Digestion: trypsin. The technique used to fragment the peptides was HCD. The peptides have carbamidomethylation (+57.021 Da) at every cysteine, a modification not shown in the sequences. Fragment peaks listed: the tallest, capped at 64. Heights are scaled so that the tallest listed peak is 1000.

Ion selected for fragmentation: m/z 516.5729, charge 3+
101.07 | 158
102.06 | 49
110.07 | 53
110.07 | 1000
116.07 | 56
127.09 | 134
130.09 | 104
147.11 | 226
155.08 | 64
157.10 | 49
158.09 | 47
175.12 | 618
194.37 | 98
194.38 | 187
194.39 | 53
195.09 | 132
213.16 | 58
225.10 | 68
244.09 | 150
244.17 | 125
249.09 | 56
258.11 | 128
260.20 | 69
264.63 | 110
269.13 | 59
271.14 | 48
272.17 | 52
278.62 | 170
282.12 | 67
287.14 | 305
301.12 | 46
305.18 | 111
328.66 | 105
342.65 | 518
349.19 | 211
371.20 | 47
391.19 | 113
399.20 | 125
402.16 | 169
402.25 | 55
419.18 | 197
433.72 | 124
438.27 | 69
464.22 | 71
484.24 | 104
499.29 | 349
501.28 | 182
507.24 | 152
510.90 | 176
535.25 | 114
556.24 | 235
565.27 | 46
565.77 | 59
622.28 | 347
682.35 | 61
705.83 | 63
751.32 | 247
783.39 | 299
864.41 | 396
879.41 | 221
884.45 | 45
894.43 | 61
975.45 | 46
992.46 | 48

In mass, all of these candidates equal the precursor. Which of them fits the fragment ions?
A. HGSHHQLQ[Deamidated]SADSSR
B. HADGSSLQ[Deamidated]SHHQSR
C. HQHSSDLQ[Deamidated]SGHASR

The peptide is HGSHHQLQ[Deamidated]SADSSR (A). b and y ion matches: 18 for A, 2 for B and 2 for C.

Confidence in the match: very high
Marked peaks: 175.12 is y1, 349.19 is y3, 464.22 is y4, 535.25 is y5, 622.28 is y6, 751.32 is y7, 864.41 is y8, 992.46 is y9, 565.27 is y10++, 705.83 is y13++, 195.09 is b2, 282.12 is b3, 419.18 is b4, 556.24 is b5, 278.62 is b5++, 342.65 is b6++, 399.20 is b7++, 507.24 is b9++, 158.09 is y1-NH3, 975.45 is y9-NH3, 391.19 is a4, 510.90 is p-NH3+++, 225.10 is int(SH), 371.20 is int(QLQ[Deamidated]), 101.07 is imm(Q), 110.07 is imm(H), 565.77 is y10++ isotope